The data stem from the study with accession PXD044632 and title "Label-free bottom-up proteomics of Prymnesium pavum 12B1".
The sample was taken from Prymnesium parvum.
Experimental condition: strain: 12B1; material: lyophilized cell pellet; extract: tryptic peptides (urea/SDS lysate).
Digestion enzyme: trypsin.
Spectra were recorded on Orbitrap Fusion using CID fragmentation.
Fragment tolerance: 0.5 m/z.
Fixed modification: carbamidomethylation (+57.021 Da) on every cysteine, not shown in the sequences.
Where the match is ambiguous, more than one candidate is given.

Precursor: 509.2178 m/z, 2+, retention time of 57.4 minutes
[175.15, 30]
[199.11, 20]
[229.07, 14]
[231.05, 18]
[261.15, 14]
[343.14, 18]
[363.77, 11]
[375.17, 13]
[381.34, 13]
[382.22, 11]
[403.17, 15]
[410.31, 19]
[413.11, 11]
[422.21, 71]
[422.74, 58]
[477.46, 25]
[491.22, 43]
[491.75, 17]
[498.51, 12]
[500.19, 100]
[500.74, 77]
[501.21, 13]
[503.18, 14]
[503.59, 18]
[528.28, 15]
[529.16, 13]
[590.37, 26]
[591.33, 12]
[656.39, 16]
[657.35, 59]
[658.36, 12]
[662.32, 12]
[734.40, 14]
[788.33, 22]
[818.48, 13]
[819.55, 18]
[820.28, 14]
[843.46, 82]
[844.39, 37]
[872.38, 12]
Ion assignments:
381.34 → y3 +FSK
528.28 → y4 +M(+15.99)
657.35 → y5 +E
843.46 → y6 +W
422.21 → y6^2+
175.15 → b2 +SS
343.14 → b3-H2O
500.19 → prec-H2O^2+
658.36 → y5 13C
844.39 → y6 13C
Proposed sequence: SSWEM(+15.99)FSK, high
Molecular formula: C45H64N10O15S; Monoisotopic mass: 1016.4273 Da; Bonds covered: 4 of 7; Organism: Prymnesium parvum; Residues the ladder does not order: F6-K8